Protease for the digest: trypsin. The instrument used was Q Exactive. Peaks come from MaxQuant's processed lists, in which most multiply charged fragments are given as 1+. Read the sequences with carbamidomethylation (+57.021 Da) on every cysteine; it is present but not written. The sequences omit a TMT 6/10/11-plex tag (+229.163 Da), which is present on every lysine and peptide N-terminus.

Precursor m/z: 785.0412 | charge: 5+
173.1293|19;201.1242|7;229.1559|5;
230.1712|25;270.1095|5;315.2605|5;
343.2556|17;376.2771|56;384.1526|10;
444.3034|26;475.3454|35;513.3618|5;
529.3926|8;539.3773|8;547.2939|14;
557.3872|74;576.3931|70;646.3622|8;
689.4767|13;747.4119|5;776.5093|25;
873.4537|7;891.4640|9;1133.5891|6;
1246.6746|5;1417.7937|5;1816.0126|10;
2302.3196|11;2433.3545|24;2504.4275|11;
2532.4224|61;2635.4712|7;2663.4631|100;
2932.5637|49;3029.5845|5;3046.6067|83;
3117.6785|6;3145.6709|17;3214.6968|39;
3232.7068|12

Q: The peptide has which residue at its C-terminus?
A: Lysine (K)

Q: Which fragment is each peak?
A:
376.2771 → y1
475.3454 → y2
576.3931 → y3
689.4767 → y4
776.5093 → y5
547.2939 → b3
646.3622 → b4
747.4119 → b5
891.4640 → b7
1133.5891 → b9
1246.6746 → b10
1816.0126 → b13
2302.3196 → b15
2433.3545 → b16
2532.4224 → b17
2663.4631 → b18
2932.5637 → b21
3046.6067 → b22
3145.6709 → b23
3232.7068 → b24
873.4537 → b7-H2O
3029.5845 → b22-NH3
3214.6968 → b24-H2O
2504.4275 → a17
2635.4712 → a18
3117.6785 → a23
173.1293 → int VT-CO
201.1242 → int VT
270.1095 → int PGD
384.1526 → int PGDN
230.1712 → whole tag

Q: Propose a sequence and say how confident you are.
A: TTDVTGSIELPKDKEMVMPGDNVSITVK [99%]

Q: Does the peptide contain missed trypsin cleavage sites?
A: 2 skipped, after K12 and K14.

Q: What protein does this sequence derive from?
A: Elongation factor Tu (tuf1, Q0K5Z9), residues 337 to 364.